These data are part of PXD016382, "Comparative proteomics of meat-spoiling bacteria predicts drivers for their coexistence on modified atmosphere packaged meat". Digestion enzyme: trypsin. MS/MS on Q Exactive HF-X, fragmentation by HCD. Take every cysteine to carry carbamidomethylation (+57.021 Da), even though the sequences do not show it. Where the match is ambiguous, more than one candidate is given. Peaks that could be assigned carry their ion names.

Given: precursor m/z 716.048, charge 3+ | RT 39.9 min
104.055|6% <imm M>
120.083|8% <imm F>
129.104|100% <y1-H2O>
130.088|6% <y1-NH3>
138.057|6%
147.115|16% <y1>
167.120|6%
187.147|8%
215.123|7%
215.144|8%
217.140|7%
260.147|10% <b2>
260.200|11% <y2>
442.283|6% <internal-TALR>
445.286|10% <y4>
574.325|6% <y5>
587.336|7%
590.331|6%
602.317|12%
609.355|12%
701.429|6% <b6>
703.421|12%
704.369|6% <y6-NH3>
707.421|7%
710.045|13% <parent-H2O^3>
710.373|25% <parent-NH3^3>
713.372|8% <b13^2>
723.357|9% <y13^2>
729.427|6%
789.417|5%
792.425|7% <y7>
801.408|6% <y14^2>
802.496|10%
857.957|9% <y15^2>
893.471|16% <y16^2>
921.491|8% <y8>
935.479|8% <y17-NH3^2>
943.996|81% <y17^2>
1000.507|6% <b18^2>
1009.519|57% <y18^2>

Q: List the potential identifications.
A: KMTALRPPTNDEAFEGQIK 0.99

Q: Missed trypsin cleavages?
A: Number missed: 1, directly after K1.

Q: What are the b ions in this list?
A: b2, b6, b13 and b18.

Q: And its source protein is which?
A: DEAD-box ATP-dependent RNA helicase CshA (cshA, A0AAW8RAM1, Carnobacterium divergens), residues 366 to 384.

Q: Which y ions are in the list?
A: y1, y2, y4, y5, y7, y8, y13, y14, y15, y16, y17 and y18.